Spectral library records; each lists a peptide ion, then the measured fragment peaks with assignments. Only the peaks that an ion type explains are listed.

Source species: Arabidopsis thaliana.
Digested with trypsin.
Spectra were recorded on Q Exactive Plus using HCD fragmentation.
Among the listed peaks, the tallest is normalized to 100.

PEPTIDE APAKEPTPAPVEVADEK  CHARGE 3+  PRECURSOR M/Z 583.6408
102.055 34 imm. E
129.102 100 y_1-H2O
141.102 90 a_2
147.113 49 y_1
169.097 61 b_2
258.145 57 y_2-H2O
276.155 59 y_2
326.171 68 internal-PVE
443.729 42 y_8++
462.219 39 y_4
497.271 33 b_5
561.288 43 y_5
690.326 57 y_6
695.374 32 b_7
789.397 38 y_7
886.450 98 y_8
Probability correct: 0.99

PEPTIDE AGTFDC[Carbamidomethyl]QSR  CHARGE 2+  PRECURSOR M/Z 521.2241
120.081 67 imm. F
175.119 38 y_1
212.103 13 b_3-H2O
262.150 19 y_2
390.206 16 y_3
550.241 72 y_4
665.266 100 y_5
812.330 49 y_6
Probability correct: 0.99